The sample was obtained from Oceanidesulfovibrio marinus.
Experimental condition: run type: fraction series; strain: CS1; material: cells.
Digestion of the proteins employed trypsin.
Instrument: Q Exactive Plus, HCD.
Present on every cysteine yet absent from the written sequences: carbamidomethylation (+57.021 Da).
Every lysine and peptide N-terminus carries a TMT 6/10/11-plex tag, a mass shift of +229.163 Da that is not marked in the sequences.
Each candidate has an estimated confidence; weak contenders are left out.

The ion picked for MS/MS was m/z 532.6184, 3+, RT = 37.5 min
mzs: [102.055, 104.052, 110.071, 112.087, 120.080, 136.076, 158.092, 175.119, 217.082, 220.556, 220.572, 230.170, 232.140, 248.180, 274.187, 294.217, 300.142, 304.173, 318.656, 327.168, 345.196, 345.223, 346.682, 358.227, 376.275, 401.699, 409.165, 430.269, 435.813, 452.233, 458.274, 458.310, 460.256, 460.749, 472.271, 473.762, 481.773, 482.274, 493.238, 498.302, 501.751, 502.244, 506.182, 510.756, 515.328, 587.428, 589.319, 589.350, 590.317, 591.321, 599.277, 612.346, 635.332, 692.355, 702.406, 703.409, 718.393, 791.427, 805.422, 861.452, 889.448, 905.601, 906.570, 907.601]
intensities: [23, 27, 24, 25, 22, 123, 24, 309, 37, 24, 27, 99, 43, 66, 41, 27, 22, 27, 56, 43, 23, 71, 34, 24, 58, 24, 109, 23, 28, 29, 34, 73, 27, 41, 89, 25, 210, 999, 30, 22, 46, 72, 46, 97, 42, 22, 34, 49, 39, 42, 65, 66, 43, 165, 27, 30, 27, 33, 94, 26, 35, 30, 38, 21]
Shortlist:
1) QNYGVSEMLIGR, probability 99%
Modifications: only the fixed ones
Chemical formula: C66[13C]4H115N18[15N]O21S
Calculated monoisotopic mass: 1594.8340 Da
Share of listed intensity explained: 32%
Bond coverage: 11 of 11
Species: Oceanidesulfovibrio marinus
Observed mass: 1594.833 Da
Fragment assignments: y1 at 175.119 | y2 at 232.140 | y3 at 345.223 | y4 at 458.310 | y5 at 589.350 | y6 at 718.393 | y7 at 805.422 | b1 at 358.227 | b2 at 472.271 | b3 at 635.332 | b4 at 692.355 | b5 at 791.427 | y1-NH3 at 158.092 | E immonium at 102.055 | M immonium at 104.052 | R-NH3 immonium at 112.087 | Y immonium at 136.076 | intact tag at 230.170